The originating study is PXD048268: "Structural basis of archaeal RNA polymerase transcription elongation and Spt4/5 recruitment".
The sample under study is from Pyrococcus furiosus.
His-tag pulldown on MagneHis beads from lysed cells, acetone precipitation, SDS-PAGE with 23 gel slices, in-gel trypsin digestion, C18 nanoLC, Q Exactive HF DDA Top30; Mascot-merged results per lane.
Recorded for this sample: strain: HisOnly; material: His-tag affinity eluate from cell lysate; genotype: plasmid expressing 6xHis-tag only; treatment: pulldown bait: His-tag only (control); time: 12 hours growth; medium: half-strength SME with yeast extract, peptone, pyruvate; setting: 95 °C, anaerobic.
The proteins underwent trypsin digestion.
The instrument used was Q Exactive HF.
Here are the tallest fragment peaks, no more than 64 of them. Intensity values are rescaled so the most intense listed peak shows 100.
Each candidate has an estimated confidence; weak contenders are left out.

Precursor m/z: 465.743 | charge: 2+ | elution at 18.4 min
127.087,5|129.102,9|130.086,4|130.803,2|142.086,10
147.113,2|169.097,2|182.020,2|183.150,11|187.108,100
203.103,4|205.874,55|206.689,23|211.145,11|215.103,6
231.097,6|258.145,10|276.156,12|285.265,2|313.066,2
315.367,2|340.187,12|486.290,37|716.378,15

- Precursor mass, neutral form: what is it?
  From (m/z − 1.00728) × 2 we get 929.471 Da.

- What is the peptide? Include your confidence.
  DVTEPIEK - 98%

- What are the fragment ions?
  {"y1-H2O": 129.102, "y1-NH3": 130.086, "y1": 147.113, "int(PI-CO)": 183.150, "a2": 187.108, "int(TE-CO)": 203.103, "int(PI)": 211.145, "b2": 215.103, "int(TE)": 231.097, "y2-H2O": 258.145, "y2": 276.156, "int(EPI)": 340.187, "y4": 486.290, "y6": 716.378}

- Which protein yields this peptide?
  S-layer protein (PFDSM3638_07005, A0A5C0XQN4), residues 90 to 97.